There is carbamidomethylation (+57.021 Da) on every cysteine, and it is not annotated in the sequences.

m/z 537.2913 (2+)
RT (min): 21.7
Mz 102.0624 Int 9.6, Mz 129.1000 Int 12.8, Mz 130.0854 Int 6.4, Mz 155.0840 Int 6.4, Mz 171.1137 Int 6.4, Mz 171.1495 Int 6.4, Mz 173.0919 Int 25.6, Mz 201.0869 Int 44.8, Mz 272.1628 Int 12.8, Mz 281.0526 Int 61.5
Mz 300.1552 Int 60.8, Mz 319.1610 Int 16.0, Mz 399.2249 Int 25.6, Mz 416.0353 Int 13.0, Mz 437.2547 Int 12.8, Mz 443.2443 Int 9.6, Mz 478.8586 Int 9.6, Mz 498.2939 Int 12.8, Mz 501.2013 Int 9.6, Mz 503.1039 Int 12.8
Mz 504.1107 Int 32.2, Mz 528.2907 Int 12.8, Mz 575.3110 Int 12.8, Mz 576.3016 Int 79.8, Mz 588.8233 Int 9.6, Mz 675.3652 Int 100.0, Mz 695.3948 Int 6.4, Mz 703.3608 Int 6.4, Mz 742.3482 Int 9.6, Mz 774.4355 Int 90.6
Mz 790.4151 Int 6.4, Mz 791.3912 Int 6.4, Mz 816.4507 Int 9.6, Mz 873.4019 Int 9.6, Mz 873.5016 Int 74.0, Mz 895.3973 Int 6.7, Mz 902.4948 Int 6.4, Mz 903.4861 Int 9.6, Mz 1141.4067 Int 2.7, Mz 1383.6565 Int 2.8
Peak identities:
- y1-NH3, 130.0854
- int VA, 171.1137
- a2, 173.0919
- b2, 201.0869
- a3, 272.1628
- b3, 300.1552
- y3, 319.1610
- b4, 399.2249
- y9++, 437.2547
- b5, 498.2939
- parent-H2O++, 528.2907
- y6, 576.3016
- y7, 675.3652
- y8, 774.4355
- y9, 873.5016
Candidate: AEVVVASVGDK - strong
Modified residues: none; Molecular formula: C46H80N12O17; Monoisotopic mass: 1072.5764 Da; Precursor mass error: -7.8 ppm; Intensity explained: 67%; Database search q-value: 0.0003

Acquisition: The sample analysed here came from Actinidia chinensis. The sample: material: extracellular vesicles from pollen; treatment: germinated pollen; medium: germination medium (10% sucrose, boric acid, calcium nitrate). Proteins were proteolysed with trypsin. Instrument of acquisition: TripleTOF 6600.